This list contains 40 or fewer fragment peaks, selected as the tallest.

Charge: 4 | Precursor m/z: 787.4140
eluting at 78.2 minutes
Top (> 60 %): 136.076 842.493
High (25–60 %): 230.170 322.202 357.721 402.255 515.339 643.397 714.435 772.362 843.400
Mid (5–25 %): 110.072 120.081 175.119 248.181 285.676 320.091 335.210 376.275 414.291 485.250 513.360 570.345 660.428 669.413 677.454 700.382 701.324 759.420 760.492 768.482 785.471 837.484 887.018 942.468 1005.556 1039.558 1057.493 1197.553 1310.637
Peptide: [TMT6plex]-TAIQAAGYPDK[TMT6plex]VVIGM[Oxidation]DVAASEFYR
Est. probability: 99%
Runners-up: n/a
PTMs: a TMT 6/10/11-plex tag on the N-terminus, a TMT 6/10/11-plex tag on K11 and oxidation on M16
Elemental formula: C136[13C]8H226N32[15N]2O42S
Theoretical neutral mass: 3145.6524 Da
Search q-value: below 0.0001
Protein: Beta-enolase (ENO3, F7C959)
Order not fixed by the main ion series: T1-A2, P9-V12, I14-M16, S21-E22, F23-Y24
Assigned peaks:
- 136.076: Y immonium
- 842.493: b7+
- 843.400: y7+
- 230.170: intact tag
- 515.339: b3+
- 643.397: b4+
- 714.435: b5+
- 402.255: b2+
- 772.362: y6+
- 785.471: b6+
- 768.482: int. PDK[TMT6plex]VV
- 669.413: int. PDK[TMT6plex]V
- 887.018: b13++
- 837.484: b12++
- 175.119: y1+
- 1197.553: y11-CH4SO+
- 942.468: y8+
- 701.324: y5+
- 1005.556: b8+
- 570.345: int. PDK[TMT6plex]
- 120.081: F immonium
- 320.091: int. GM[Oxidation]D
- 1057.493: y9+
- 485.250: y3+
- 1310.637: y12-CH4SO+

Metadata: Source species: Equus caballus. The sample: strain: Warmblood; material: gluteus medius muscle; mixed groups: myofibrillar myopathy and control horses in one TMT10 set; extract: RIPA buffer protein extract, tryptic peptides. The proteins had been digested by trypsin. Which instrument? Q Exactive HF.